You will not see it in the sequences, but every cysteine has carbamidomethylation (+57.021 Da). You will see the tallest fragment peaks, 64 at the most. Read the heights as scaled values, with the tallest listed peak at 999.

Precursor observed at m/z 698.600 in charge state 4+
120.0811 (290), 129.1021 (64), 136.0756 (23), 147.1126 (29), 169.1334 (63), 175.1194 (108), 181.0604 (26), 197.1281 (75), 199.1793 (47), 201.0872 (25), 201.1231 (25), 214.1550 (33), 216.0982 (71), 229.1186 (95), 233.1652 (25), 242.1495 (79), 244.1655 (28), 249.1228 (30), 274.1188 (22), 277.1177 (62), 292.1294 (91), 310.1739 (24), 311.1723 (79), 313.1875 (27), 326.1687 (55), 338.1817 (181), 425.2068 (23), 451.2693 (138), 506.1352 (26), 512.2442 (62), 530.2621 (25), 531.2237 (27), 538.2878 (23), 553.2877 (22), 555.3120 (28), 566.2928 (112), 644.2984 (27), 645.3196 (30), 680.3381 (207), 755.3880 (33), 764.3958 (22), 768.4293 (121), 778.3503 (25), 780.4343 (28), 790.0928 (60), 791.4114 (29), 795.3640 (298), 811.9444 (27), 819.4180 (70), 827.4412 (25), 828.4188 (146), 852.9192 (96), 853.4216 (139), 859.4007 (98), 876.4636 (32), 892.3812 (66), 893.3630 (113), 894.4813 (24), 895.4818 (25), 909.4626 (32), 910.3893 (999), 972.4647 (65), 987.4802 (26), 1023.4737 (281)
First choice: QLAELNKNPVEGFSAGLIDDNDLYR
ID confidence: 99%
Modifications: none
Molecular formula: C122H191N33O42
Intensity explained: 76%
Cleavages seen: 13 of 24
Protein's organism: Homo sapiens
Order not fixed by the main ion series: Q1-L2, E4-L5, N6-S14, A15-G16
Assignments: 120.0811 = imm F, 136.0756 = imm Y, 169.1334 = internal-PV-CO, 175.1194 = y1+, 197.1281 = internal-PV, 201.0872 = internal-AE, 201.1231 = internal-VE-CO, 214.1550 = a2+, 216.0982 = internal-SAG, 229.1186 = internal-VE, 242.1495 = b2+, 274.1188 = internal-GFS-H2O, 292.1294 = internal-GFS, 311.1723 = internal-NPV, 313.1875 = b3+, 326.1687 = internal-PVE, 338.1817 = y2+, 425.2068 = b4-NH3+, 451.2693 = y3+, 512.2442 = y8++, 530.2621 = internal-PVEGF, 538.2878 = b5-NH3+, 555.3120 = b5+, 566.2928 = y4+, 680.3381 = y5+, 755.3880 = b14-H2O++, 764.3958 = b14++, 780.4343 = b7-NH3+, 795.3640 = y6+, 819.4180 = b16-H2O++, 828.4188 = b16++, 876.4636 = b17-NH3++, 892.3812 = y7-H2O+, 893.3630 = y7-NH3+, 910.3893 = y7+, 1023.4737 = y8+

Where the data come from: The analysed material came from Homo sapiens. The enzyme used for digestion was trypsin. Acquired with HCD fragmentation.